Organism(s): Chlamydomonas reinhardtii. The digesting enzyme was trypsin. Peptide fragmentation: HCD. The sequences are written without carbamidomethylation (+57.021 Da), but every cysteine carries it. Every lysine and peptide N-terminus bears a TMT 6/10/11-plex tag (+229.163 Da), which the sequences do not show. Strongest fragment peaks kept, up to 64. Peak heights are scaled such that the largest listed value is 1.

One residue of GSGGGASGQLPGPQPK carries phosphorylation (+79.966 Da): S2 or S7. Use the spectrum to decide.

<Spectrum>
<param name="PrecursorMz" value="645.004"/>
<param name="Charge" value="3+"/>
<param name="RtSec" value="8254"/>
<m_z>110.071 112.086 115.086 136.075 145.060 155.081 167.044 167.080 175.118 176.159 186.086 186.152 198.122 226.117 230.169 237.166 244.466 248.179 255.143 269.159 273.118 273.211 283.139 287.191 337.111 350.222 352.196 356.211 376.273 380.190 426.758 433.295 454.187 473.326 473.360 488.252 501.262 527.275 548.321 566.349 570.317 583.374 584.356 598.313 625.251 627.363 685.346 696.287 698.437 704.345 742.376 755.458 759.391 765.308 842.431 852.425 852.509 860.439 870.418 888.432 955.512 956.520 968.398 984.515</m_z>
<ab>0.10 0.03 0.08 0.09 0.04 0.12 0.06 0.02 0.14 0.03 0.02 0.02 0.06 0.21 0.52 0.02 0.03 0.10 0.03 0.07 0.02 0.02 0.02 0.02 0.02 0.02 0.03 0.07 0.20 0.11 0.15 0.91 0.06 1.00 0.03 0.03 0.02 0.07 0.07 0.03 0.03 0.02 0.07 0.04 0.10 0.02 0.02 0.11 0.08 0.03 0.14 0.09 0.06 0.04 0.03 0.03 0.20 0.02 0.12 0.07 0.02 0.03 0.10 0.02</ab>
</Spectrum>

GS[Phospho]GGGASGQLPGPQPK, with S2 as the site. b2 at 454.187, b5 at 625.251 and b6 at 696.287: consistent with S2, not with S7.

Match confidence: 99%
Peak annotations: 145.060 int. SG, 155.081 int. PG, 186.086 int. GQ, 198.122 int. PQ-CO, 226.117 int. PQ, 230.169 tag ion, 237.166 y2++, 273.118 int. SGQ, 283.139 int. GPQ, 287.191 b1, 356.211 b2-H3PO4, 376.273 y1, 380.190 int. PGPQ, 426.758 y6++, 454.187 b2, 473.326 y2, 527.275 b5-H3PO4, 583.374 y3-H2O, 584.356 y3-NH3, 598.313 b6-H3PO4, 625.251 b5, 685.346 b7-H3PO4, 696.287 b6, 698.437 y4, 755.458 y5, 765.308 b7-H2O, 852.509 y6, 870.418 b9-H3PO4, 968.398 b9